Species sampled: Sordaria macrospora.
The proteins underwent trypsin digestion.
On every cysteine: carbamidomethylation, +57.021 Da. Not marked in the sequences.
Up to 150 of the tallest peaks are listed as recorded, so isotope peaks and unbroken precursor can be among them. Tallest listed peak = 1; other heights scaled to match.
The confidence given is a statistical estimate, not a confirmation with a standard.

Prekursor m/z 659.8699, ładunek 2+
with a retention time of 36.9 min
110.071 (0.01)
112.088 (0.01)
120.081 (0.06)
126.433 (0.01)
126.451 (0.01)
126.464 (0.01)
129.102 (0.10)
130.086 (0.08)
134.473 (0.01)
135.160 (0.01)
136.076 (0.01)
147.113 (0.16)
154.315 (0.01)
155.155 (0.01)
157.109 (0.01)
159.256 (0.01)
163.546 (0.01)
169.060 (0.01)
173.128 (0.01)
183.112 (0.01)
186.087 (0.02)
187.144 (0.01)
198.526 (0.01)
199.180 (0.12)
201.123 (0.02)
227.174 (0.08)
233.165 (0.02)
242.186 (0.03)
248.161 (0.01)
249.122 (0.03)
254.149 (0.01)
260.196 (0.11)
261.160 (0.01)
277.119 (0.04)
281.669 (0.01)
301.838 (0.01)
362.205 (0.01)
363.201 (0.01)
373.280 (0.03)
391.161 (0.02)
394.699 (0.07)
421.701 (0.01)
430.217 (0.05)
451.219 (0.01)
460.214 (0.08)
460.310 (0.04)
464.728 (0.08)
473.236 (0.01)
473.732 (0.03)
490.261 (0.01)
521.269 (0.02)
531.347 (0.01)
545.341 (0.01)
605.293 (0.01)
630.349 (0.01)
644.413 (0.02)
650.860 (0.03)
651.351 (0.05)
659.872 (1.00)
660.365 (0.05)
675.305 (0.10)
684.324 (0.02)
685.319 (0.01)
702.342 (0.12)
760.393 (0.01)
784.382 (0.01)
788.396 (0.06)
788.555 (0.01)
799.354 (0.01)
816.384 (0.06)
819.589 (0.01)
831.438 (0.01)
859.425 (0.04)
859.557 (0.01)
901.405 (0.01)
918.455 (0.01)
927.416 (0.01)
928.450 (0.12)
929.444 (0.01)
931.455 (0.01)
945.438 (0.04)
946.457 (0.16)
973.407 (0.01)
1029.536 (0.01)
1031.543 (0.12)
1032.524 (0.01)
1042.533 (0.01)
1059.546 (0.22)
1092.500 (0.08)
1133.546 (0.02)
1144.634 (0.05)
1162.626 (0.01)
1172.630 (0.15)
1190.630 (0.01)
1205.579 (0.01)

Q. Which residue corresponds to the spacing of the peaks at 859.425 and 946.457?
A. gap=87.032; residue=serine (S); residue mass=87.032

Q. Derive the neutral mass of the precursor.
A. 1317.725 Da; that is (m/z − 1.00728) times 2.

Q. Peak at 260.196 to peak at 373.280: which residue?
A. A difference of 113.084 is observed; it matches leucine or isoleucine (L/I), residue mass 113.084.

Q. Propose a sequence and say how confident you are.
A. RSTDSQLASLLK
P(correct): 99%

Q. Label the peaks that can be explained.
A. 659.872 is precursor 2+ | 1059.546 is b10 | 147.113 is y1 | 946.457 is b9 | 1172.630 is b11 | 928.450 is b9-H2O | 199.180 is LL-CO internal | 1031.543 is a10 | 260.196 is y2 | 129.102 is y1-H2O | 675.305 is b6 | 227.174 is LL internal | 460.214 is b4 | 130.086 is y1-NH3 | 464.728 is b9-H2O 2+ | 394.699 is b7 2+ | 788.396 is b7 | 1144.634 is a11 | 430.217 is b8 2+ | 651.351 is precursor-NH3 2+ | 859.425 is b8 | 460.310 is y4 | 373.280 is y3 | 473.732 is b9 2+ | 242.186 is y2-H2O | 650.860 is precursor-H2O 2+ | 201.123 is SL internal | 521.269 is b10-H2O 2+ | 531.347 is y5 | 760.393 is a7 | 183.112 is SL-H2O internal | 421.701 is b8-NH3 2+ | 1162.626 is y11 | 173.128 is SL-CO internal

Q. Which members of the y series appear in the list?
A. y1, y2, y3, y4, y5 and y11.

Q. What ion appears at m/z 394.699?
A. The m/z 394.699 peak is b7 2+, meaning the first 7 residues (RSTDSQL), charge 2+.

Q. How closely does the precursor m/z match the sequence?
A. Error in ppm: 0.0 (calculated m/z 659.8699).